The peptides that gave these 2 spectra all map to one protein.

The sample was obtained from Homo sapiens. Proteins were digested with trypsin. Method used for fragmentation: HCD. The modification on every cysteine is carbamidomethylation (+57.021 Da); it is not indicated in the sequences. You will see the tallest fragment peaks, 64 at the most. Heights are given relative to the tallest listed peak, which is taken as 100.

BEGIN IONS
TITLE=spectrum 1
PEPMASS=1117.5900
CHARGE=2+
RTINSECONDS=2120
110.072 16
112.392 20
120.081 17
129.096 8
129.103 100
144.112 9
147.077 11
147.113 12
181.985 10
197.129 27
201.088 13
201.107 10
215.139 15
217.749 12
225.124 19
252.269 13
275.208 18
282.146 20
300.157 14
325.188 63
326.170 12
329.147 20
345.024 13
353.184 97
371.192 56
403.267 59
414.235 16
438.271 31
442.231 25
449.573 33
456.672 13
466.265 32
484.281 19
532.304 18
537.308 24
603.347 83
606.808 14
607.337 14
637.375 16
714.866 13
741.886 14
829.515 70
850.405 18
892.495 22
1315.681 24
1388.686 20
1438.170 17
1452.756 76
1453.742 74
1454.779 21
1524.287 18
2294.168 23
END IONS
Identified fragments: 147.113 [y1 +K]; 275.208 [y2 +K]; 403.267 [y4 +GA]; 532.304 [y5 +E]; 603.347 [y6 +A]; 829.515 [y8 +LI]; 1315.681 [y13]; 1452.756 [y14 +H]; 300.157 [b3 +EIG]; 371.192 [b4 +A]; 484.281 [b5 +I]; 129.103 [y1-H2O]; 225.124 [b2-H2O]; 282.146 [b3-H2O]; 353.184 [b4-H2O]; 466.265 [b5-H2O]; 537.308 [b6-H2O]; 215.139 [a2]; 201.088 [internal-AE]; 329.147 [internal-AEGA]; 110.072 [immonium H]
Rank 1: EIGAIAQVHAENGDLIAEGAKK
Match confidence: 99%

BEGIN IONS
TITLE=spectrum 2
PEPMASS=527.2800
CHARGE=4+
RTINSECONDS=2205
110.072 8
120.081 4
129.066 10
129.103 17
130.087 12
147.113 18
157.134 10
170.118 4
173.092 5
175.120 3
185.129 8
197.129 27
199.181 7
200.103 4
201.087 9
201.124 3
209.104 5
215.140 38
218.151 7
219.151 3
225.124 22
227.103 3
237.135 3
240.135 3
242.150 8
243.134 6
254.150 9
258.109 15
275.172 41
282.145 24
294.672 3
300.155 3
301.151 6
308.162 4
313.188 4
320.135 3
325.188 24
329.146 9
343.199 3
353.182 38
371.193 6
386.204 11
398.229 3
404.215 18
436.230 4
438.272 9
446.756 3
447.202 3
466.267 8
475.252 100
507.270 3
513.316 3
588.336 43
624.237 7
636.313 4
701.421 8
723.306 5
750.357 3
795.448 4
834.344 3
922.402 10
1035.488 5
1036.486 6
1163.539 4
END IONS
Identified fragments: 147.113 [y1 +K]; 218.151 [y2 +A]; 275.172 [y3 +G]; 404.215 [y4 +E]; 475.252 [y5 +A]; 588.336 [y6 +I]; 294.672 [y6^2]; 701.421 [y7 +L]; 243.134 [b2 +EI]; 300.155 [b3 +G]; 371.193 [b4 +A]; 129.103 [y1-H2O]; 130.087 [y1-NH3]; 201.124 [y2-NH3]; 386.204 [y4-H2O]; 225.124 [b2-H2O]; 282.145 [b3-H2O]; 353.182 [b4-H2O]; 466.267 [b5-H2O]; 215.140 [a2]; 343.199 [a4]; 129.066 [internal-GA]; 157.134 [internal-AI-CO]; 173.092 [internal-AE-CO]; 185.129 [internal-AI]; 200.103 [internal-AQ]; 201.087 [internal-AE]; 209.104 [internal-HA]; 237.135 [internal-VH]; 242.150 [internal-IGA]; 258.109 [internal-AEG]; 313.188 [internal-IAQ]; 329.146 [internal-AEGA]; 436.230 [internal-AQVH]; 110.072 [immonium H]
Rank 1: EIGAIAQVHAENGDLIAEGAK
Match confidence: 90%

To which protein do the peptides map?
Dihydropyrimidinase (DPYS, Q14117).

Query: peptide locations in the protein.
EIGAIAQVHAENGDLIAEGAK (184-204), EIGAIAQVHAENGDLIAEGAKK (184-205).

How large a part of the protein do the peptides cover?
Sequence coverage: 22/519 residues, 4%.